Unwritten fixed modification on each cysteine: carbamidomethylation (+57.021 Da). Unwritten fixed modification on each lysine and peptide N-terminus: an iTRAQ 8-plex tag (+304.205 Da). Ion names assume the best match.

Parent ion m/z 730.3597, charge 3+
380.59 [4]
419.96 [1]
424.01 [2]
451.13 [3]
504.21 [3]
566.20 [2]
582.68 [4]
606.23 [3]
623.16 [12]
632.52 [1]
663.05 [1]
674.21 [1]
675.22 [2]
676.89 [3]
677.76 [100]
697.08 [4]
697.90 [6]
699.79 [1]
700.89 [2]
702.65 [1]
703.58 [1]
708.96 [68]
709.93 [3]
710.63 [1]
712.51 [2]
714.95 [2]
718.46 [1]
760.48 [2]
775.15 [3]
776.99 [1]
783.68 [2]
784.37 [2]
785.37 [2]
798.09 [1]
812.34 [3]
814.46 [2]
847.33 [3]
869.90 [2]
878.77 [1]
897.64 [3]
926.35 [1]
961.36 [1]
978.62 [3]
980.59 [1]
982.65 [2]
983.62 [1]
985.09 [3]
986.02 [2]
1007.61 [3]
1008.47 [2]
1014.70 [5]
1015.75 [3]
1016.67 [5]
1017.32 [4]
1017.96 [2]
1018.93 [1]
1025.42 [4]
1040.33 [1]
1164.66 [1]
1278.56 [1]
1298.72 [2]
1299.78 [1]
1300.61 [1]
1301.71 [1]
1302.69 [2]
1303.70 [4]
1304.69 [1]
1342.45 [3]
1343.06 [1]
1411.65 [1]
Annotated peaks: 451.13: y1, 380.59: y4²⁺, 847.33: y5, 582.68: y7²⁺, 1025.42: b7, 1342.45: b9, 812.34: b12²⁺, 504.21: b7-H2O²⁺, 623.16: b3 or y3
Candidate: GM(ox)NDSTVWMSHGDK
Assignment confidence: 0.99
Molecular formula: C78[13C]14H145N25[15N]2O30S2
Calculated monoisotopic mass: 2188.0502 Da
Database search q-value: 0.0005
From protein: GMP synthase [glutamine-hydrolyzing] (GUA1, P38625)
Measured neutral mass: 2188.057 Da
Residues whose order the peaks leave open: G1-V7, W8-M9, H11-G12

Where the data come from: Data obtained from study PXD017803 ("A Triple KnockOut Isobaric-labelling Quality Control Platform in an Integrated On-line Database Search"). The sample analysed here came from Saccharomyces cerevisiae. The peptides come from proteins digested with trypsin. Precursor fragmentation: CID. Expect fragment mass errors of up to 0.5 m/z.